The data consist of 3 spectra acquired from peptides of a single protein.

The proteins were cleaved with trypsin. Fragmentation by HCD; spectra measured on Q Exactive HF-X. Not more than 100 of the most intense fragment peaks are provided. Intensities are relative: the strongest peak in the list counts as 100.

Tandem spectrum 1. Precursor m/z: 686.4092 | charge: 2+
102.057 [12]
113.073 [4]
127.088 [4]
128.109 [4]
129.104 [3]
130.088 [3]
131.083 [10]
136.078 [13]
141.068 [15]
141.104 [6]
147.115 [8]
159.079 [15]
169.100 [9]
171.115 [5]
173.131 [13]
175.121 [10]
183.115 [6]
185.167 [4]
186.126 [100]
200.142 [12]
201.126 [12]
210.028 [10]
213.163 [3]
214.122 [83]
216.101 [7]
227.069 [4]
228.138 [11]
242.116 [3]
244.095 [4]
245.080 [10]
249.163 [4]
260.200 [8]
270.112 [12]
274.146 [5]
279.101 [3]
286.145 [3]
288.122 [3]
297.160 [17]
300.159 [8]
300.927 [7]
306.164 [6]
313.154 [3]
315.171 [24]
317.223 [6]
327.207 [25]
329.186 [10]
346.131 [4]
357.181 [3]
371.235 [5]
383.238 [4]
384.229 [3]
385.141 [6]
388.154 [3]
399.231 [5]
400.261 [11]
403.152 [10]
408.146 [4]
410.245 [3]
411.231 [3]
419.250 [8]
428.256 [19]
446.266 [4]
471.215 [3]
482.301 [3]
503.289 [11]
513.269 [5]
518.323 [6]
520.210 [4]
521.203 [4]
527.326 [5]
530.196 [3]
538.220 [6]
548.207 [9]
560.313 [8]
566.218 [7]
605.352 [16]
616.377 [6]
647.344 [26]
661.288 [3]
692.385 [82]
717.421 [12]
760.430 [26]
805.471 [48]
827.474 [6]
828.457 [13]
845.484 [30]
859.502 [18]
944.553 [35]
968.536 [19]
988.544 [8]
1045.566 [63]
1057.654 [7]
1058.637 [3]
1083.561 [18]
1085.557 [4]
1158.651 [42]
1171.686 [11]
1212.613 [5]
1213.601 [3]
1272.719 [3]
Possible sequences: {"VTNLVQTINELK": "90%"}
Peak assignments: imm E (102.057), y_1-H2O (129.104), y_1-NH3 (130.088), y_1 (147.115), a_2 (173.131), b_2-H2O (183.115), b_2 (201.126), y_2 (260.200), b_3-H2O (297.160), b_3 (315.171), internal NLV (327.207), internal TNL (329.186), internal INE (357.181), y_3-H2O (371.235), a_4 (400.261), b_4-H2O (410.245), b_4-NH3 (411.231), b_4 (428.256), y_4 (503.289), b_5 (527.326), y_5 (616.377), y_6 (717.421), y_7-H2O (827.474), y_7-NH3 (828.457), y_7 (845.484), y_8 (944.553), y_10 (1171.686)
Probable second peptide in the scan: GTEDYISSVLMR, 2+, precursor 685.84. Ions: b_2 (159.079), y_1 (175.121), b_3 (288.122), y_2 (306.164), b_4 (403.152), y_3 (419.250), y_4 (518.323), b_5 (566.218), y_5 (605.352), y_6 (692.385), y_7 (805.471), y_8 (968.536), y_9 (1083.561), y_10 (1212.613)

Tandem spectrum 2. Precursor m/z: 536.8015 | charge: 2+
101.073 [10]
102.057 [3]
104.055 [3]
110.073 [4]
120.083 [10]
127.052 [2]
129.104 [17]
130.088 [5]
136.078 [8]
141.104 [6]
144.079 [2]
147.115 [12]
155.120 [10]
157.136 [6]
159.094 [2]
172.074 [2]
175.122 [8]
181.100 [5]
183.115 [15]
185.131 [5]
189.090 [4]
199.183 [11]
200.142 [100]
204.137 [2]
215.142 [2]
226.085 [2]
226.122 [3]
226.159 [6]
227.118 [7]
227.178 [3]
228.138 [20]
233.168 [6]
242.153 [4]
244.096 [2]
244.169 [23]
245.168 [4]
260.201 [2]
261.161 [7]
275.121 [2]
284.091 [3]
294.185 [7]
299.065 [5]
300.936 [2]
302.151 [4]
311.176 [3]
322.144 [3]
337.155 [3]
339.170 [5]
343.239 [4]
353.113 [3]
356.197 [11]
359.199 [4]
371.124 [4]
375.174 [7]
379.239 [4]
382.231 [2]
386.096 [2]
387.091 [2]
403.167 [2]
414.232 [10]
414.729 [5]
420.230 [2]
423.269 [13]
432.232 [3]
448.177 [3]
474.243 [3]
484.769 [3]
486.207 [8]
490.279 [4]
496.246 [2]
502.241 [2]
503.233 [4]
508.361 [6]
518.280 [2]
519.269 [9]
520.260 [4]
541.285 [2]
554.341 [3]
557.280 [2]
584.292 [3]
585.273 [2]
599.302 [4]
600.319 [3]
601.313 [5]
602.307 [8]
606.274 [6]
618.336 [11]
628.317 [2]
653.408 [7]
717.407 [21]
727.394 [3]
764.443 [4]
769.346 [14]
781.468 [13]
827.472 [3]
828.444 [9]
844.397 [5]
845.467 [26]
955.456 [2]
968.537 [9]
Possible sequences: {"NIQVQM[Oxidation]VPK": "99%"}
Peak assignments: imm Q (101.073), imm M (104.055), y_1-H2O (129.104), y_1-NH3 (130.088), y_1 (147.115), a_2 (200.142), y_2-H2O (226.159), b_2 (228.138), y_2 (244.169), b_3-NH3 (339.170), y_3 (343.239), b_3 (356.197), internal VQM[Oxidation] (375.174), internal VQM[Oxidation]V (474.243), y_4 (490.279), internal QVQM[Oxidation] (503.233), y_5-CH4SO (554.341), y_5-NH3 (601.313), y_5 (618.336), y_6-CH4SO (653.408), y_6 (717.407), y_7-CH4SO (781.468), y_7-NH3 (828.444), y_7 (845.467)

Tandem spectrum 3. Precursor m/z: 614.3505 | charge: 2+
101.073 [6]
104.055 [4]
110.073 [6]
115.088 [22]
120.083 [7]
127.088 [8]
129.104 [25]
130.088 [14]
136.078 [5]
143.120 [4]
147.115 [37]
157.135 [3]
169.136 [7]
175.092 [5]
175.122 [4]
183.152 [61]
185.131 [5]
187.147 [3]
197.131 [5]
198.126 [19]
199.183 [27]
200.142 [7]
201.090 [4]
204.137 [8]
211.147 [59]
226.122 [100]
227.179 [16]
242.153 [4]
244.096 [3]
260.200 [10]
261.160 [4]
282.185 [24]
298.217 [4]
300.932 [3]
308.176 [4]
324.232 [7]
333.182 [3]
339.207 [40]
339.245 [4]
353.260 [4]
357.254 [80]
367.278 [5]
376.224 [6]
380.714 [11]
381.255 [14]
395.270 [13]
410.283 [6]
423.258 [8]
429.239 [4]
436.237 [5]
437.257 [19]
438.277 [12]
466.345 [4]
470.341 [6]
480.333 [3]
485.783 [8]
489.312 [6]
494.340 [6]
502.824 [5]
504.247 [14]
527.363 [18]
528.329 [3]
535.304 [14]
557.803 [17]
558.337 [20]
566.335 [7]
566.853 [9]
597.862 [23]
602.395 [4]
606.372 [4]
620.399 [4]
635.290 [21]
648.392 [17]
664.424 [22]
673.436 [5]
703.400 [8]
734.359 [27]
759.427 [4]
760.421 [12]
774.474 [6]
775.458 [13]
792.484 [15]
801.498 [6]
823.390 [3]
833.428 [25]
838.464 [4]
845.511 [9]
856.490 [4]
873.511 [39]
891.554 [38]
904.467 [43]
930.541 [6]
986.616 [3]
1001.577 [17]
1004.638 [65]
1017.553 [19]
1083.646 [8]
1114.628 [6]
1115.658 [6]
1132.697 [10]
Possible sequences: {"LPIAVVMGNEGK": "99%"}
Peak assignments: imm M (104.055), y_1-H2O (129.104), y_1-NH3 (130.088), y_1 (147.115), a_2 (183.152), y_2 (204.137), b_2 (211.147), internal PIA (282.185), b_3 (324.232), y_3 (333.182), a_4 (367.278), internal PIAV (381.255), b_4 (395.270), a_5 (466.345), b_5 (494.340), y_5 (504.247), y_11²⁺ (557.803), y_6 (635.290), y_7 (734.359), y_8 (833.428), y_9 (904.467), y_10 (1017.553)

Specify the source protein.
23S rRNA (Guanosine(2251)-2'-O)-methyltransferase RlmB (rlmB, A0AAW9K8E5, Carnobacterium maltaromaticum).

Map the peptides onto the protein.
NIQVQMVPK (54-62), VTNLVQTINELK (162-173), LPIAVVMGNEGK (196-207).

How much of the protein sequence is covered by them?
Covered residues: 33/252 (13%).